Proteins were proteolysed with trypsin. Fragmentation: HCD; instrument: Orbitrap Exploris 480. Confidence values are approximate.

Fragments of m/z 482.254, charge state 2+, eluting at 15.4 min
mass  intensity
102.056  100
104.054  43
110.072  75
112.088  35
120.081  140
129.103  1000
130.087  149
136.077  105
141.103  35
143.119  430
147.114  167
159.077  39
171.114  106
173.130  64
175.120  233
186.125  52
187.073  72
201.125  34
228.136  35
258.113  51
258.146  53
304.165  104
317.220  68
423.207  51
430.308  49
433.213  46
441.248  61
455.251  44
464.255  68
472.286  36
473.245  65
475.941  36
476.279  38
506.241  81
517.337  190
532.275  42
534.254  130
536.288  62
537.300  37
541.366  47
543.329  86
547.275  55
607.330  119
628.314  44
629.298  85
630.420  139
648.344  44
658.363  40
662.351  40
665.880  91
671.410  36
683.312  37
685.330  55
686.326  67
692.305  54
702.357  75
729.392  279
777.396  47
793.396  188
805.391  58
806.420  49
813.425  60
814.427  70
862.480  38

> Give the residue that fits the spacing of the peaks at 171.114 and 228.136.
The distance between the peaks is 57.022, which fits the residue mass of glycine (G), 57.021.

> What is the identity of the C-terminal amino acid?
Arginine, symbol R.

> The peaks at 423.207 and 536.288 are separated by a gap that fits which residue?
The gap comes to 113.081. The residue that fits is leucine or isoleucine (L/I), residue mass 113.084.

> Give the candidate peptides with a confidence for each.
GIGEALTM[+15.9949]R
Confidence: 0.99
Next best: none

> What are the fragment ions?
102.056: Imm-E
104.054: Imm-M
112.088: Imm-R-NH3
143.119: a2
171.114: b2
175.120: y1
228.136: b3
258.113: internal-GEA
304.165: y5^2+
423.207: y3
433.213: internal-ALTM[+15.9949]
473.245: precursor-H2O^2+
536.288: y4
543.329: y5-CH4SO
607.330: y5
729.392: y7-CH4SO
793.396: y7
Another precursor seems to contribute: IDRENGKISLGLK (3+, m/z 481.62): y1 147.114, y3 317.220, y4 430.308, y5 517.337, b5 628.314, y6 630.420, b6 685.330, b7 813.425